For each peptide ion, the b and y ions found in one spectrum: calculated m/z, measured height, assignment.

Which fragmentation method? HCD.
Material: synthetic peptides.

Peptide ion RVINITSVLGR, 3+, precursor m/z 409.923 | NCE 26
175.119 3 y1
222.650 2 y4(2+)
232.140 12 y2
242.156 3 b4(2+)
256.177 3 b2
316.690 3 y6(2+)
345.224 35 y3
349.221 14 b6(2+)
369.261 7 b3
444.293 21 y4
483.304 82 b4
531.325 100 y5
596.388 55 b5
632.373 39 y6
697.436 6 b6
745.457 1 y7
784.468 5 b7
883.536 3 b8

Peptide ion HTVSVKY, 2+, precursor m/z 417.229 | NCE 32
182.081 53 y1
239.114 100 b2
310.176 50 y2
326.692 10 b6(2+)
338.182 31 b3
409.245 5 y3
425.214 47 b4
496.277 29 y4
524.283 20 b5
595.345 7 y5
652.378 7 b6
696.393 7 y6

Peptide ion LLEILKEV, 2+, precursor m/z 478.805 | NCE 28
118.086 6 y1
227.175 67 b2
247.129 3 y2
356.218 36 b3
375.224 43 y3
422.263 5 y7(2+)
469.302 10 b4
488.308 32 y4
582.386 2 b5
601.392 30 y5
730.435 100 y6
839.524 7 b7
843.519 23 y7

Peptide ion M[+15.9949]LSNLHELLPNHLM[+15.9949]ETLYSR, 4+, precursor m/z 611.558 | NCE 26
261.127 15 b2
389.194 19 y9(3+)
421.197 7 b7(2+)
425.214 11 y3
514.758 4 y8(2+)
538.298 11 y4
575.286 7 b5
583.287 7 y9(2+)
623.649 11 y15(3+)
661.344 7 y16(3+)
688.835 85 y11(2+)
699.358 4 y17(3+)
728.369 100 y18(3+)
745.377 26 y12(2+)
766.063 26 y19(3+)
768.389 11 y6
801.919 19 y13(2+)
866.440 22 y14(2+)
915.424 15 y7
934.970 7 y15(2+)

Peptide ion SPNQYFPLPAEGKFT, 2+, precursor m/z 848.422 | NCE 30
185.092 24 b2
267.134 14 y2
299.135 14 b3
395.229 11 y3
427.194 60 b4
452.250 25 y4
581.293 12 y5
590.257 43 b5
652.330 5 y6
737.325 29 b6
749.383 100 y7
788.893 3 b14(2+)
804.906 3 y14(2+)
834.378 4 b7
862.467 5 y8
947.462 17 b8
959.520 59 y9
1106.588 32 y10
1115.552 3 b10
1244.595 4 b11
1269.651 13 y11
1301.616 2 b12
1397.710 3 y12
1511.753 3 y13

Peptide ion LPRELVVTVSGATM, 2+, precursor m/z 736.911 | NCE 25
150.058 12 y1
211.144 1 b2
251.106 100 y2
322.143 8 y3
367.245 1 b3
379.165 4 y4
404.258 3 b7(2+)
454.782 8 b8(2+)
466.197 30 y5
496.288 2 b4
504.316 16 b9(2+)
547.832 9 b10(2+)
565.265 9 y6
576.343 17 b11(2+)
609.372 6 b5
611.861 31 b12(2+)
662.385 53 b13(2+)
666.313 16 y7
680.369 4 y13(2+)
708.440 23 b6
765.381 6 y8
807.509 50 b7
908.556 22 b8
1007.625 57 b9
1094.657 26 b10
1151.678 16 b11
1222.715 57 b12
1323.763 4 b13

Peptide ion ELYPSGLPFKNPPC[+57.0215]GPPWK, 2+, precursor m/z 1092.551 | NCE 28
243.134 12 b2
406.197 4 b3
430.245 3 y3
527.298 10 y4
584.319 8 y5
647.304 6 b6
712.861 10 y12(2+)
744.350 1 y6
760.388 26 b7
769.403 2 y13(2+)
797.914 5 y14(2+)
841.403 9 y7
889.956 100 y16(2+)
938.455 55 y8
971.488 29 y17(2+)
1004.509 3 b9
1028.030 5 y18(2+)
1052.498 18 y9
1132.604 3 b10
1180.593 4 y10
1246.647 13 b11
1327.662 1 y11
1424.714 46 y12
1681.852 2 y15
1778.905 2 y16

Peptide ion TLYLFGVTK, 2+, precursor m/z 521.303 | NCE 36
147.113 16 y1
215.139 89 b2
248.160 84 y2
347.229 19 y3
378.202 14 b3
404.250 67 y4
551.319 100 y5
664.403 56 y6
827.466 90 y7
940.550 3 y8

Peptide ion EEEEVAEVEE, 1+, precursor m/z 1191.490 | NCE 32
259.092 100 b2
388.135 61 b3
517.178 40 b4
616.246 19 b5
687.283 44 b6
816.326 18 b7

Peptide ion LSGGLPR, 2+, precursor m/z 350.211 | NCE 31
175.119 6 y1
201.123 7 b2
272.172 12 y2
442.277 5 y4
499.299 61 y5
586.331 100 y6

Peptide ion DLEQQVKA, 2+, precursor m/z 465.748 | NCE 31
218.150 52 y2
229.118 43 b2
317.218 18 y3
351.693 2 y6(2+)
358.161 8 b3
445.277 14 y4
486.219 7 b4
573.336 25 y5
614.278 6 b5
702.378 100 y6
713.346 3 b6

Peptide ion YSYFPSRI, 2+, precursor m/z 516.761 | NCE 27
236.648 4 y4(2+)
251.103 25 b2
310.182 3 y5(2+)
375.235 2 y3
391.713 2 y6(2+)
414.166 10 b3
472.288 100 y4
561.234 1 b4
619.356 49 y5
782.420 54 y6
869.452 32 y7